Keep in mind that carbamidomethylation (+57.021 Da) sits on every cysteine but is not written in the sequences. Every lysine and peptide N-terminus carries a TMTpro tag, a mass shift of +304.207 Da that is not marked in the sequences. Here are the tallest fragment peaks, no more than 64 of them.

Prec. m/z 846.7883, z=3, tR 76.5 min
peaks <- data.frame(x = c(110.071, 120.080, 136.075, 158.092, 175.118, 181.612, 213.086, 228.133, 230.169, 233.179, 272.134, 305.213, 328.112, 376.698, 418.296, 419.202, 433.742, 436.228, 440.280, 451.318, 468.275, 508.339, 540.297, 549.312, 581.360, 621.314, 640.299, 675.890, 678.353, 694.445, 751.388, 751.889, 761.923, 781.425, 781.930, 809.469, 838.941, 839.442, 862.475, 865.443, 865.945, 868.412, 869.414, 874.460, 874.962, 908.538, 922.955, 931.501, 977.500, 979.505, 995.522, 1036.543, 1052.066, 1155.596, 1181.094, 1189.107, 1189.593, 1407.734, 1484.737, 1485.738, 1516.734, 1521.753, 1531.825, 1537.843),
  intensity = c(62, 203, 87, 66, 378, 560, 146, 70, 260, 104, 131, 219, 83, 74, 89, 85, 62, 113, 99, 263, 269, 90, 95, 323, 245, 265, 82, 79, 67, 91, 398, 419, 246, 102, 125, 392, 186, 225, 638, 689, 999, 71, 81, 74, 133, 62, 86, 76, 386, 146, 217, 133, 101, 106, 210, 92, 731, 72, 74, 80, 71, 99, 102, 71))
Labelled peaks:
y1 175.118
y3 436.228
y4 549.312
y5 678.353
y7 862.475
y8 977.500
y13 2+ 751.388
y15 2+ 865.443
y16 2+ 922.955
y17 2+ 979.505
b1 468.275
b2 581.360
b3 694.445
b4 809.469
b5 908.538
b11 2+ 781.425
b12 2+ 838.941
b13 2+ 874.460
b15 2+ 995.522
b16 2+ 1052.066
y1-NH3 158.092
y2-NH3 272.134
y3-NH3 419.202
y13-NH3 1484.737
b13-NH3 2+ 865.945
a1 440.280
internal PD 213.086
internal PDD 328.112
imm F 120.080
imm Y 136.075
tag ion 305.213
y13 2+ isotope 751.889
b11 2+ isotope 781.930
b12 2+ isotope 839.442
b13 2+ isotope 874.962
y13-NH3 isotope 1485.738
Likeliest peptide: YLIDVEGVRPDDAIELFNR
P(correct): 99%
Close rivals: -
Mass error: -0.8 ppm | Intensity explained: 65% | Bond coverage: 13 of 18 | From protein: RNA/RNP complex-1-interacting phosphatase (DUSP11, O75319) | Species: Homo sapiens | Measured neutral mass: 2537.343 Da

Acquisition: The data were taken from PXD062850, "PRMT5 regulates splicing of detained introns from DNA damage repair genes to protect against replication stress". The sample was prepared from Homo sapiens. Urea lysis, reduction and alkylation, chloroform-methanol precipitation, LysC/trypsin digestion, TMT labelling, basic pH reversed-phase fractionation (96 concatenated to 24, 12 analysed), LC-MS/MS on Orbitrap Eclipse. The sample: material: Merkel cell carcinoma cells. Digestion of the proteins employed trypsin. Instrument: Orbitrap Eclipse, HCD.